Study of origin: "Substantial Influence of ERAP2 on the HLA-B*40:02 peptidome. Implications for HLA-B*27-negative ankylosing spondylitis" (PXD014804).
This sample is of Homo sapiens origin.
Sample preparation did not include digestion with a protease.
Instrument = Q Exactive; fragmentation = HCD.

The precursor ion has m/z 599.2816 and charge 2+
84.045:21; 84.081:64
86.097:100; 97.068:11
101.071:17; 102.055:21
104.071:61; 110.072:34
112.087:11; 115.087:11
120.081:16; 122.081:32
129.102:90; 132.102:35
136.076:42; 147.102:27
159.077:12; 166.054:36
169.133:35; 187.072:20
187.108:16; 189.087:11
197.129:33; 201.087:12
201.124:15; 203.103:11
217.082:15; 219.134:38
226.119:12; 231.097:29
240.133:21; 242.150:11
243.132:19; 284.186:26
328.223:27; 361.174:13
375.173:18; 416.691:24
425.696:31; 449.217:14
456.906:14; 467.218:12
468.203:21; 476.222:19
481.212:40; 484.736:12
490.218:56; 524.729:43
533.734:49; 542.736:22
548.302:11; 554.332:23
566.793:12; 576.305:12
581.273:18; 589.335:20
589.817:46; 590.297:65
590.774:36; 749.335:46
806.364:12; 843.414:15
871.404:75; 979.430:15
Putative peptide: YERYHTESL (0.99)
Modified residues: none; Chemical formula: C53H76N14O18; Calculated monoisotopic mass: 1196.5462 Da; Share of listed intensity explained: 39%; Backbone bonds with an ion: 5 of 8; Protein match: Protein HEXIM1 (HEXIM1, O94992); Position in protein: 271-279; Species: Homo sapiens; Measured neutral mass: 1196.549 Da; Order taken from the database: Y1-R3, Y4-H5
Ion assignments: imm L/I = 86.10, b7++ = 490.22, b8++ = 533.73, b5 = 749.34, b8-H2O++ = 524.73, imm Y = 136.08, b7-H2O++ = 481.21, y2 = 219.13, precursor-NH3++ = 590.77, y1 = 132.10, imm H = 110.07, b6++ = 425.70, b6-H2O++ = 416.69, imm E-H2O = 84.05, imm E = 102.06, b5++ = 375.17, b7 = 979.43, y2-H2O = 201.12, b3 = 449.22, imm R-NH3 = 112.09